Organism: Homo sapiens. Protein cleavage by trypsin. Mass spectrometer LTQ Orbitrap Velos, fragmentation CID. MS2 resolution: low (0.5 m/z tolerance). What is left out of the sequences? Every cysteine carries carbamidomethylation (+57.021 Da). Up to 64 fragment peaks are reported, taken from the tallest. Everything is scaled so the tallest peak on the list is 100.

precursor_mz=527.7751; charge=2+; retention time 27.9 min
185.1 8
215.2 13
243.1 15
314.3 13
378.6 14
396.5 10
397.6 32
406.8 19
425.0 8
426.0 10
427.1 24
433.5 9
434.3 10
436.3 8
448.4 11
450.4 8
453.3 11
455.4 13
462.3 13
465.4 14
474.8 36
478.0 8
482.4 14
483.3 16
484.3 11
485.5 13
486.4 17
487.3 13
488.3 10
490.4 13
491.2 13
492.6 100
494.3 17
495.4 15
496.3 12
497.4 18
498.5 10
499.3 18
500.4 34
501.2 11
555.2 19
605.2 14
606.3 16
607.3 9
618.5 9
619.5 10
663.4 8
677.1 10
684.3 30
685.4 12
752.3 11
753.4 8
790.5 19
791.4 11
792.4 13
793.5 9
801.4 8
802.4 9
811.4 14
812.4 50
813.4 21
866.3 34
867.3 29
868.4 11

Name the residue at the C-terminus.
R = arginine.

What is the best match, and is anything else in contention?
1. LEQEQLER[Label:13C(6)15N(4)] 0.99

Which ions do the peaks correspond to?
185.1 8 y1
215.2 13 a2
243.1 15 b2
314.3 13 y2
378.6 14 ?
396.5 10 ?
397.6 32 ?
406.8 19 y6++
425.0 8 ?
426.0 10 ?
427.1 24 ?
433.5 9 ?
434.3 10 ?
436.3 8 ?
448.4 11 ?
450.4 8 ?
453.3 11 ?
455.4 13 ?
462.3 13 ?
465.4 14 ?
474.8 36 ?
478.0 8 ?
482.4 14 ?
483.3 16 ?
484.3 11 ?
485.5 13 ?
486.4 17 ?
487.3 13 ?
488.3 10 ?
490.4 13 ?
491.2 13 ?
492.6 100 ?
494.3 17 ?
495.4 15 ?
496.3 12 ?
497.4 18 ?
498.5 10 ?
499.3 18 ?
500.4 34 ?
501.2 11 ?
555.2 19 y4
605.2 14 ?
606.3 16 ?
607.3 9 ?
618.5 9 ?
619.5 10 ?
663.4 8 ?
677.1 10 ?
684.3 30 y5
685.4 12 y5 iso1
752.3 11 ?
753.4 8 ?
790.5 19 ?
791.4 11 ?
792.4 13 ?
793.5 9 ?
801.4 8 ?
802.4 9 ?
811.4 14 ?
812.4 50 y6
813.4 21 y6 iso1
866.3 34 ?
867.3 29 ?
868.4 11 ?